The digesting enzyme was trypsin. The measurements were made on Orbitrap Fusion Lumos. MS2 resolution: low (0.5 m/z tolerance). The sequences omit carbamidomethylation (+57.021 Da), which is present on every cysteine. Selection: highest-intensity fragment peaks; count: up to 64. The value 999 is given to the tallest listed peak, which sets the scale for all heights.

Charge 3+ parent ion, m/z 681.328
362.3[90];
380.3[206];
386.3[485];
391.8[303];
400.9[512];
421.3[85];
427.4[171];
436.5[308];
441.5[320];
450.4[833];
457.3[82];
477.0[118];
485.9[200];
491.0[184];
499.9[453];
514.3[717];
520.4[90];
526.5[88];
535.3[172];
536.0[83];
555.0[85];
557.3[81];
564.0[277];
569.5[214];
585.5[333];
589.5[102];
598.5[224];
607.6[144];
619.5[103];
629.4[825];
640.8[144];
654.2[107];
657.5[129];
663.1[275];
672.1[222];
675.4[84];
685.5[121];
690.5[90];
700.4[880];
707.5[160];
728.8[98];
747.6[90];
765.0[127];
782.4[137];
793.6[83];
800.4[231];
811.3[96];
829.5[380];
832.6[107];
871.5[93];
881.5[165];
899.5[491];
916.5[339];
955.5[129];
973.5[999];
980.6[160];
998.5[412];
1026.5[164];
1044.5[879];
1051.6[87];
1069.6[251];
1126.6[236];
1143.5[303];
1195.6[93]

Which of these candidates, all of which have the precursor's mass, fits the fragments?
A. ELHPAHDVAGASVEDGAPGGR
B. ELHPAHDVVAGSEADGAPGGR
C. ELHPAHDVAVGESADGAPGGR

B; ELHPAHDVVAGSEADGAPGGR. Matched b and y fragment ions: 17 for A, 29 for B and 25 for C.

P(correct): 99%
Labelled peaks:
386.3,y4
457.3,y5
514.3,y6
629.4,y7
700.4,y8
829.5,y9
916.5,y10
973.5,y11
1044.5,y12
1143.5,y13
380.3,b3
685.5,b6
800.4,b7
400.9,b7^2
899.5,b8
450.4,b8^2
998.5,b9
499.9,b9^2
1069.6,b10
535.3,b10^2
1126.6,b11
564.0,b11^2
607.6,b12^2
672.1,b13^2
707.5,b14^2
765.0,b15^2
793.6,b16^2
585.5,b18^3
955.5,y11-18
362.3,b3-18
782.4,b7-18
881.5,b8-18
980.6,b9-18
1051.6,b10-18
526.5,b10-18^2
1195.6,b12-18
663.1,b13-18^2
871.5,a8
555.0,b11-18^2 or y18^3
675.4,parent-18^3